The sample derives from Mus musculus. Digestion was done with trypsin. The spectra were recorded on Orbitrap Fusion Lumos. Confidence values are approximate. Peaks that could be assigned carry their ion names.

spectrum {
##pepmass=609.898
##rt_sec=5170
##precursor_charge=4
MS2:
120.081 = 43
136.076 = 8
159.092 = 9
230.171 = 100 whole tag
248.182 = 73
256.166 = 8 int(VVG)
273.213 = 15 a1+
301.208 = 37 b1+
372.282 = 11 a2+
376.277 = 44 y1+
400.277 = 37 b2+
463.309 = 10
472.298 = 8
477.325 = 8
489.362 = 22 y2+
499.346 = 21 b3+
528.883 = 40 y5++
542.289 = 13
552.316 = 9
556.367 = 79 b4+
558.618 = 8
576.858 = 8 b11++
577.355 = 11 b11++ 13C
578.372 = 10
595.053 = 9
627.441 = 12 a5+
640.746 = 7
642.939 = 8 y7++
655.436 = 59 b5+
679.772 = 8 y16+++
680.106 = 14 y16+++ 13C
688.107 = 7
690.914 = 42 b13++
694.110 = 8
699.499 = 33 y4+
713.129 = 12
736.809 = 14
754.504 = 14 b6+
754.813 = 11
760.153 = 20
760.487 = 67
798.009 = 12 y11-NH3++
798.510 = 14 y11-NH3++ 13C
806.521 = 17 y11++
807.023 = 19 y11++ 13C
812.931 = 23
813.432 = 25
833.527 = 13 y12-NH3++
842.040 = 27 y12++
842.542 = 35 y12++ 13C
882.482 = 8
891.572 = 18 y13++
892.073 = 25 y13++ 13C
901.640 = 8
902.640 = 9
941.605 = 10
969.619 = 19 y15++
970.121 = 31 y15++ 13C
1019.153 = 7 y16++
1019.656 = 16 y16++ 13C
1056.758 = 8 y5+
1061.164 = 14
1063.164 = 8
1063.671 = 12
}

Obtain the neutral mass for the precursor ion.
(m/z − 1.00728) × 4 = 2435.563 Da.

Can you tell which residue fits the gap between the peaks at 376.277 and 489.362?
The match is leucine or isoleucine (L/I): gap 113.085, residue mass 113.084.

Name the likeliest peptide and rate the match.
{"(+229.16)-AVVGVVAGGGRIDK(+229.16)PILK(+229.16)": 0.99}

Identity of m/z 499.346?
The identity of the m/z 499.346 peak is b3+: the first 3 residues (AVV), charge 1+.

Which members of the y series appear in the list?
y1, y2, y4, y5, y7, y11, y12, y13, y15 and y16.